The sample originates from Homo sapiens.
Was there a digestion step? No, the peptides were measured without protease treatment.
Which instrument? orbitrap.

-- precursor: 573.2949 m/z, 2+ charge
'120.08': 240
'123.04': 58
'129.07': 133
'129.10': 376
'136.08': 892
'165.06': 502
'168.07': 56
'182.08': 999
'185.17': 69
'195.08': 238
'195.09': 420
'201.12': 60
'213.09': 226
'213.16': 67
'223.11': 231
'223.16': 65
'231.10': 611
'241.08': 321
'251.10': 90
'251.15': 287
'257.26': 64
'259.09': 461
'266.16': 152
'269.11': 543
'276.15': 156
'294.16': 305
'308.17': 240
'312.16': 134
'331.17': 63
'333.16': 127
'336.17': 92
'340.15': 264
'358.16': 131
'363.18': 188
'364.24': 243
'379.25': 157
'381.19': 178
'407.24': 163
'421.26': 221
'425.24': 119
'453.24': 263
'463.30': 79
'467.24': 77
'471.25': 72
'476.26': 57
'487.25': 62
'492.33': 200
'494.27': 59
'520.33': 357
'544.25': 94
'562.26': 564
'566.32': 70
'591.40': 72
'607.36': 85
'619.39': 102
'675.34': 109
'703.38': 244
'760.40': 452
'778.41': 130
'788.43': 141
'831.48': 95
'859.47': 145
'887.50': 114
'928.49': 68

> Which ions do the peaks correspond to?
m/z 182.08: y1
m/z 269.11: y2
m/z 562.26: y5
m/z 788.43: y7
m/z 887.50: y8
m/z 259.09: b2
m/z 358.16: b3
m/z 471.25: b4
m/z 778.41: b7
m/z 251.10: y2-H2O
m/z 544.25: y5-H2O
m/z 241.08: b2-H2O
m/z 340.15: b3-H2O
m/z 453.24: b4-H2O
m/z 566.32: b5-H2O
m/z 703.38: b6-H2O
m/z 760.40: b7-H2O
m/z 859.47: b8-H2O
m/z 231.10: a2
m/z 185.17: internal-VL-CO
m/z 195.09: internal-HG
m/z 213.16: internal-VL
m/z 223.16: internal-IH-CO
m/z 251.15: internal-IH
m/z 294.16: internal-HGV
m/z 308.17: internal-IHG
m/z 364.24: internal-LIH
m/z 381.19: internal-HGVS
m/z 407.24: internal-IHGV
m/z 421.26: internal-LIHG
m/z 463.30: internal-VLIH
m/z 136.08: imm. Y

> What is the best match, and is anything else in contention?
EEVLIHGVSY (confidence 99%)